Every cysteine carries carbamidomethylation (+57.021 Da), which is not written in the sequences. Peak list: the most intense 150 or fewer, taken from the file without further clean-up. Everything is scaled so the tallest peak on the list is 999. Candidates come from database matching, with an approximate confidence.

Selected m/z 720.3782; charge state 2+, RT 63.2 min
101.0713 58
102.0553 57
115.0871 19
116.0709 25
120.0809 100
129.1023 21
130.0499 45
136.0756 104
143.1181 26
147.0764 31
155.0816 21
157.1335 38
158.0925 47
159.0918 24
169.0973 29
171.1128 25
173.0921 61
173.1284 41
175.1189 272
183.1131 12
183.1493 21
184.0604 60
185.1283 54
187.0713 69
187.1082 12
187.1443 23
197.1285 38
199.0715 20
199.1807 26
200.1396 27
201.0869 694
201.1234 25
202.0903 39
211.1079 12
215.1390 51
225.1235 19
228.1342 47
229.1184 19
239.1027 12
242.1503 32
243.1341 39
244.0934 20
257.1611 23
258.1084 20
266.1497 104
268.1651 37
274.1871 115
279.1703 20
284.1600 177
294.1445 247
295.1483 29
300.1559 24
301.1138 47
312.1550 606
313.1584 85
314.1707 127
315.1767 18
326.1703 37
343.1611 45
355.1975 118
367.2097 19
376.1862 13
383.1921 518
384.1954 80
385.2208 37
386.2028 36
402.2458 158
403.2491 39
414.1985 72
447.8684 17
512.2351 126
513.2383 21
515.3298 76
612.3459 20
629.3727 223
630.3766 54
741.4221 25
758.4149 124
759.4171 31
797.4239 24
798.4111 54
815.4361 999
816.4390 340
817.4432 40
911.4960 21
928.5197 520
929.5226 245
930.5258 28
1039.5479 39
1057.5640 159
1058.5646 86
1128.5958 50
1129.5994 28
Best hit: (pyro)-QSIAELGENIQVR
Conf.: very strong, 99%
Molecular formula: C61H102N18O22; Theoretical neutral mass: 1438.7416 Da; Precursor error: +0.2 ppm; Share of listed intensity explained: 88%; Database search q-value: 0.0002; From protein: Elongation factor Ts (tsf, Q31K58); Organism: Synechococcus elongatus; Order taken from the database: Q1-S2
Ions assigned:
m/z 101.0713: immonium Q
m/z 102.0553: immonium E
m/z 143.1181: internal-LG-CO
m/z 157.1335: internal-IA-CO
m/z 158.0925: y1-NH3
m/z 171.1128: internal-LG
m/z 173.0921: internal-AE-CO
m/z 173.1284: internal-SI-CO
m/z 175.1189: y1
m/z 183.1131: internal-SI-H2O
m/z 185.1283: internal-IA
m/z 187.0713: internal-GE
m/z 199.0715: b2
m/z 200.1396: internal-NI-CO
m/z 201.0869: internal-AE
m/z 201.1234: internal-SI
m/z 202.0903: internal-AE isotope
m/z 215.1390: internal-EL-CO
m/z 225.1235: internal-EL-H2O
m/z 228.1342: internal-NI
m/z 242.1503: internal-IQ
m/z 243.1341: internal-EL
m/z 244.0934: internal-EN
m/z 257.1611: y2-NH3
m/z 274.1871: y2
m/z 284.1600: a3
m/z 294.1445: b3-H2O
m/z 295.1483: b3-H2O isotope
m/z 300.1559: internal-ELG
m/z 301.1138: internal-GEN
m/z 312.1550: b3
m/z 313.1584: b3 isotope
m/z 314.1707: internal-IAE
m/z 315.1767: internal-IAE isotope
m/z 355.1975: a4
m/z 383.1921: b4
m/z 384.1954: b4 isotope
m/z 385.2208: y3-NH3
m/z 402.2458: y3
m/z 403.2491: y3 isotope
m/z 414.1985: internal-LGEN
m/z 512.2351: b5
m/z 513.2383: b5 isotope
m/z 515.3298: y4
m/z 612.3459: y5-NH3
m/z 629.3727: y5
m/z 630.3766: y5 isotope
m/z 758.4149: y6
m/z 759.4171: y6 isotope
m/z 797.4239: y7-H2O
m/z 798.4111: y7-NH3
m/z 815.4361: y7
m/z 816.4390: y7 isotope
m/z 817.4432: y7 2nd isotope
m/z 911.4960: y8-NH3
m/z 928.5197: y8
m/z 929.5226: y8 isotope
m/z 930.5258: y8 2nd isotope
m/z 1039.5479: y9-H2O
m/z 1057.5640: y9
m/z 1058.5646: y9 isotope
m/z 1128.5958: y10
m/z 1129.5994: y10 isotope

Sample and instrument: Source species: Synechococcus elongatus PCC 7942 = FACHB-805. Peptides were produced with trypsin as the protease. Instrument: Q Exactive.